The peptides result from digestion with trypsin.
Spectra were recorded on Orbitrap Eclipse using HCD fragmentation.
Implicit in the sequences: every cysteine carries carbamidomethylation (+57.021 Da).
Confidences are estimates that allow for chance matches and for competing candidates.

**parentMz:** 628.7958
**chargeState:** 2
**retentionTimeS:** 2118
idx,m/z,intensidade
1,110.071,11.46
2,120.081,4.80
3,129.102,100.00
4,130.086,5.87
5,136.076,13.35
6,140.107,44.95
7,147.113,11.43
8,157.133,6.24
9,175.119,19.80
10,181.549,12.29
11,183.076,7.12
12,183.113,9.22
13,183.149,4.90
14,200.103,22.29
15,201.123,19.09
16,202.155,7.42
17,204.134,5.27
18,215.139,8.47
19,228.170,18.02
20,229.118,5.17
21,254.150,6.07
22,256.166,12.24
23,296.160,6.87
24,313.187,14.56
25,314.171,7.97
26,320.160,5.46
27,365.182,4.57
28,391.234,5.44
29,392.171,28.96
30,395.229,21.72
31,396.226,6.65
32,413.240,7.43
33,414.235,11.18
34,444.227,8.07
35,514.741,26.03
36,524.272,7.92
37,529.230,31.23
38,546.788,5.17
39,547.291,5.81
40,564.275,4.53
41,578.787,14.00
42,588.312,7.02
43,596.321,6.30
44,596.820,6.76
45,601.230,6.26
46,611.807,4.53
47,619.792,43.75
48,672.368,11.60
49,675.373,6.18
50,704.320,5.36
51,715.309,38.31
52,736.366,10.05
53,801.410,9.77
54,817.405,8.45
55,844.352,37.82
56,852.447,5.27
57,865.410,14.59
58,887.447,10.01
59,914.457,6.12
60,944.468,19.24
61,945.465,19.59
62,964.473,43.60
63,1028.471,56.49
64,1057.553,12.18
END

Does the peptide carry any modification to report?
Yes, the peptide carries propionylation on K3.

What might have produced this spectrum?
EVK(prop)EWHGCR
P(correct): 0.90
Alternatives: none in contention

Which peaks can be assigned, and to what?
110.071 immonium H, 175.119 y1, 201.123 a2, 229.118 b2, 392.171 y3, 395.229 b3-18, 413.240 b3, 514.741 y7^2+, 524.272 b4-18, 529.230 y4, 564.275 y8^2+, 619.792 precursor-18^2+, 715.309 y5, 844.352 y6, 1028.471 y7

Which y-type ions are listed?
y1, y3, y4, y5, y6, y7 and y8.

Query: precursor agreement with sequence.
The expected m/z is 628.7957, making the error +0.2 ppm.

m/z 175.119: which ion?
m/z 175.119 corresponds to y1, i.e. the last residue (R), charge 1+.

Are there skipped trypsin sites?
It has none.